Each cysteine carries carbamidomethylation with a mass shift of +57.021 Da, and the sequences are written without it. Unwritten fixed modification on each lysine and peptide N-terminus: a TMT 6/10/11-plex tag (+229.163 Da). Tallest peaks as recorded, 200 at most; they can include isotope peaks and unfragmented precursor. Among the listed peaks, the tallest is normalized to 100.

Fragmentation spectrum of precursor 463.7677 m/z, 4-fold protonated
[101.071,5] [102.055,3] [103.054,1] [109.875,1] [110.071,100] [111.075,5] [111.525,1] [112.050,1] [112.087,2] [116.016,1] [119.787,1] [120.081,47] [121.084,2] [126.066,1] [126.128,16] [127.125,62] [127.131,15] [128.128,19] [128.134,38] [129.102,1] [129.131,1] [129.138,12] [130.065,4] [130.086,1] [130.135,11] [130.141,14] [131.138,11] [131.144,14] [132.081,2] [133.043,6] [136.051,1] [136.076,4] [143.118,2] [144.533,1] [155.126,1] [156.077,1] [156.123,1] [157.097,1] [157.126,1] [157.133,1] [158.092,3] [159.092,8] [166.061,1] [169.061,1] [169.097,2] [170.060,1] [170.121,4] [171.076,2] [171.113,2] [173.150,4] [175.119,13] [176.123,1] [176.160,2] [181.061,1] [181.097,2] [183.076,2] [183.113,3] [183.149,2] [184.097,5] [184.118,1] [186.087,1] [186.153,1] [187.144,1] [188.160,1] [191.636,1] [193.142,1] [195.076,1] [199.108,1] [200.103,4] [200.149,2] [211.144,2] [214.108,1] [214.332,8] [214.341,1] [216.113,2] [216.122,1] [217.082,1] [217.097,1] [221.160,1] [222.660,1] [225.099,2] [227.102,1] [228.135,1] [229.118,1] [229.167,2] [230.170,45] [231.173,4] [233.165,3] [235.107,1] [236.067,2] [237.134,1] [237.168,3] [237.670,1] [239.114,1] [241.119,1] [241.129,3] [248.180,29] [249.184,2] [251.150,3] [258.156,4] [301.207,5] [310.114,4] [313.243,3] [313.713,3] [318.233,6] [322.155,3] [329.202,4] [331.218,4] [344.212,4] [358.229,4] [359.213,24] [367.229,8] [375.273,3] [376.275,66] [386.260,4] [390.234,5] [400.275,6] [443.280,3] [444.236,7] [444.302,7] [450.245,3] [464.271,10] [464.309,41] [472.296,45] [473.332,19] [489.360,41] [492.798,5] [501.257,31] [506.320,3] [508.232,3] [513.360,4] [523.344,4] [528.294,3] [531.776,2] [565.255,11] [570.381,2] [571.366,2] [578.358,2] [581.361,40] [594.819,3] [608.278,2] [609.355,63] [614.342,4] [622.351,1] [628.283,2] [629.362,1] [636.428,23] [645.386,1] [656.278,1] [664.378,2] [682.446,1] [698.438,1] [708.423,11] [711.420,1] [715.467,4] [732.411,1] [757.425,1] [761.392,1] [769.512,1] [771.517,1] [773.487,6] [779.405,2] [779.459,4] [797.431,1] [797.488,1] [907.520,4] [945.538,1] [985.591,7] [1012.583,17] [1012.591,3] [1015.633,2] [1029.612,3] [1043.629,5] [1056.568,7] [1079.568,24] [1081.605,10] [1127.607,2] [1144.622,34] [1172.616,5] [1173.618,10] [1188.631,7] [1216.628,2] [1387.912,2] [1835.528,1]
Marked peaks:
mz,ion
376.28,y1
489.36,y2
636.43,y3
773.49,y4
945.54,y6
1144.62,y8
622.35,y9(2+)
359.21,b1
472.30,b2
609.36,b3
708.42,b4
779.46,b5
390.23,b5(2+)
907.52,b6
1079.57,b8
1216.63,b9
1056.57,y7-NH3
528.29,y7-H2O(2+)
1127.61,y8-NH3
531.78,b8-NH3(2+)
331.22,a1
444.30,a2
581.36,a3
1188.63,a9
143.12,internal VA-CO
158.09,internal QG-CO
171.11,internal VA
186.09,internal QG
200.10,internal AQ
237.13,internal HV
251.15,internal LH
310.11,internal GDH
101.07,imm(Q)
102.06,imm(E)
110.07,imm(H)
120.08,imm(F)
230.17,tag ion
126.13,tag reporter
127.13,tag reporter
127.13,tag reporter
128.13,tag reporter
128.13,tag reporter
129.13,tag reporter
129.14,tag reporter
130.14,tag reporter
130.14,tag reporter
131.14,tag reporter
131.14,tag reporter
111.08,imm(H)+i
121.08,imm(F)+i
231.17,tag ion+i
Proposed peptide: ELHVAQGDHFIK (0.99)
PTMs: only the fixed ones | Molecular formula: C79[13C]8H136N20[15N]2O22 | Precursor error: +0.4 ppm | Bond coverage: 10 of 11 | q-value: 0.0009 | Protein match: Thioredoxin domain-containing protein 5 (TXNDC5, Q8NBS9) | Position in protein: 200-211 | Neutral mass: 1851.042 Da | Termini: one end was not made by the enzyme | Order taken from the database: G7-D8

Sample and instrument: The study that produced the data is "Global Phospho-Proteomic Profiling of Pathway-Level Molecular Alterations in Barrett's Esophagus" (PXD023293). Derived from Homo sapiens. Sample details: material: esophageal biopsy; multiplexed: Barrett's esophagus, paired adjacent normal and non-Barrett's control biopsies. Peptides were produced with trypsin as the protease. Which instrument? Q Exactive HF-X. Multiply charged fragments may be listed at their singly charged m/z, since the data were charge-deconvoluted.